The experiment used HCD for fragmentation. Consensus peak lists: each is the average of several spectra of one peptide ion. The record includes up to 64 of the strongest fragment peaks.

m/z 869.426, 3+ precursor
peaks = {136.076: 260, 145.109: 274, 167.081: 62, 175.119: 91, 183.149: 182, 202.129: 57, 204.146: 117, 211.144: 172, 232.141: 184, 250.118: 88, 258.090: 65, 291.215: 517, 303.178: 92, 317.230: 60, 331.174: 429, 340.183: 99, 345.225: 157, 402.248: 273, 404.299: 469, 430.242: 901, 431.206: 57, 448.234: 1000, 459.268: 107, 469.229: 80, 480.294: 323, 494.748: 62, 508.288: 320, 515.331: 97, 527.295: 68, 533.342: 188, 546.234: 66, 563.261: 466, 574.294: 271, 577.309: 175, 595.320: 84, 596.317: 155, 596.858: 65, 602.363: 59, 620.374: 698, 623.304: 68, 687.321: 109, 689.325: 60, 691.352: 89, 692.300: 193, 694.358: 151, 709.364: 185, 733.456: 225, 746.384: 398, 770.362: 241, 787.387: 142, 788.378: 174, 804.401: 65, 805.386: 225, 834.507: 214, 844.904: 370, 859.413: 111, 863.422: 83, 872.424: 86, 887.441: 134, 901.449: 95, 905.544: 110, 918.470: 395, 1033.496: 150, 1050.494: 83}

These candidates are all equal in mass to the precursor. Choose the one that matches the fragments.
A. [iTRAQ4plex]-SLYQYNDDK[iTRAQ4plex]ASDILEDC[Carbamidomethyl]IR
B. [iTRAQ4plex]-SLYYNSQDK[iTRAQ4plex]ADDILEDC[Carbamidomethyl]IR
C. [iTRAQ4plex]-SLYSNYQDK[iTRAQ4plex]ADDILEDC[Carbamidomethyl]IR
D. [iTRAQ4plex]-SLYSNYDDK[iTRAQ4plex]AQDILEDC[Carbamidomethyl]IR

The answer is C. Matched ions (b and y): 13 for A, 16 for B, 18 for C and 16 for D.

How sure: almost certain, 99%
Labelled peaks: 136.08 is Imm-Y, 145.11 is cleaved tag, 175.12 is y1, 204.15 is a1, 232.14 is b1, 317.23 is a2, 345.23 is b2, 431.21 is y3-NH3, 448.23 is y3, 459.27 is int DK[iTRAQ4plex]A, 480.29 is a3, 508.29 is b3, 546.23 is y4-NH3, 563.26 is y4, 574.29 is int DK[iTRAQ4plex]AD, 577.31 is b4-H2O, 595.32 is b4, 691.35 is b5-H2O, 692.30 is y5, 694.36 is b9^2, 709.36 is b5, 746.38 is y11^2, 787.39 is b11^2, 805.39 is y6, 844.90 is b12^2, 859.41 is y13-NH3^2, 863.42 is prec-H2O^3, 872.42 is b6, 901.45 is b13^2, 918.47 is y7, 1033.50 is y8